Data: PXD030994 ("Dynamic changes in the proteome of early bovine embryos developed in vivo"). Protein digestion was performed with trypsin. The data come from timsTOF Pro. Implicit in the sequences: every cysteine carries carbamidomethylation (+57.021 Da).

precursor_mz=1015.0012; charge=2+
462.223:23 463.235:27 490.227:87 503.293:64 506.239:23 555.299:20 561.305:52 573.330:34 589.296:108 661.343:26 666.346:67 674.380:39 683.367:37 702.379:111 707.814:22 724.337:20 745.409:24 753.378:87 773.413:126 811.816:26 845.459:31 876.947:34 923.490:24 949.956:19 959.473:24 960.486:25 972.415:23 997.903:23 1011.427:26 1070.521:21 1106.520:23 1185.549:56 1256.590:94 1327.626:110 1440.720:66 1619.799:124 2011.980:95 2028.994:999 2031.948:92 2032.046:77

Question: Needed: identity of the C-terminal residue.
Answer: The residue is arginine (R).

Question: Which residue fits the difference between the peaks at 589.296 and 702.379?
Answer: Delta = 113.083; match: leucine or isoleucine (L/I) (residue mass 113.084).

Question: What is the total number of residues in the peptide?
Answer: 20 residues long.

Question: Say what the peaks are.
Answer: 490.227 (b5), 503.293 (y5), 561.305 (a6), 589.296 (b6), 666.346 (y6), 674.380 (a7), 702.379 (b7), 753.378 (y7), 773.413 (b8), 876.947 (y18++), 923.490 (y9), 959.473 (b10), 1070.521 (y10), 1106.520 (b11), 1185.549 (y11), 1256.590 (y12), 1327.626 (y13), 1440.720 (y14), 2028.994 (precursor)

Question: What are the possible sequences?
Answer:
* FEGGVVIAADM[Oxidation]LGSYGSLAR | 99%

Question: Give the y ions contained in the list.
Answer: y5, y6, y7, y9, y10, y11, y12, y13, y14 and y18.

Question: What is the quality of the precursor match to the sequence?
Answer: The m/z should be 1015.0066 in theory, so the error is -5.3 ppm.

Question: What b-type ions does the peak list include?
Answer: b5, b6, b7, b8, b10 and b11.